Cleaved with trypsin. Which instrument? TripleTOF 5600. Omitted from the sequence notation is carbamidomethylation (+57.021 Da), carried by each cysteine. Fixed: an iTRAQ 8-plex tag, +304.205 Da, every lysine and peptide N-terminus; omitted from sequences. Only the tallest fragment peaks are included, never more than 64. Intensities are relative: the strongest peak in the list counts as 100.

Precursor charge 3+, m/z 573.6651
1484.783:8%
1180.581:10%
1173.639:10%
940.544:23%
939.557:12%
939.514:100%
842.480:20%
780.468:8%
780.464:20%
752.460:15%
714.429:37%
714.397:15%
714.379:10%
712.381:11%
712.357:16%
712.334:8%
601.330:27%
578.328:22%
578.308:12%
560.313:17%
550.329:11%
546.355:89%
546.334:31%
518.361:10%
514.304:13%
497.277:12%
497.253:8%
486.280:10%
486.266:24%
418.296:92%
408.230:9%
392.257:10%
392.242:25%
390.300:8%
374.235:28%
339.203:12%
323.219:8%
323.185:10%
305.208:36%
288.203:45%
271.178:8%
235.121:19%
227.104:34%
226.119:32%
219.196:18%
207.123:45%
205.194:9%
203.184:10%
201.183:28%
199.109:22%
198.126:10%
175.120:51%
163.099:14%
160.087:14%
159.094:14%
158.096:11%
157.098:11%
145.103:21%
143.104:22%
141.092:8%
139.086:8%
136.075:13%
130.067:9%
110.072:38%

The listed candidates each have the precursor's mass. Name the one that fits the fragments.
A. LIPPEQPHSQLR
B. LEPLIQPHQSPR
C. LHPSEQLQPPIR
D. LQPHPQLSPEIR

Answer D: LQPHPQLSPEIR. The matched b and y ions number 3 for A, 2 for B, 3 for C and 10 for D.

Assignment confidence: 99%
Explained peaks:
175.120 y1
288.203 y2
514.304 y4
601.330 y5
842.480 y7
939.514 y8
1173.639 y10
418.296 b1
546.355 b2
780.468 b4
271.178 y2-NH3
497.277 y4-NH3
578.308 y10-H2O++
390.300 a1
518.361 a2
339.203 int. PQL
110.072 imm H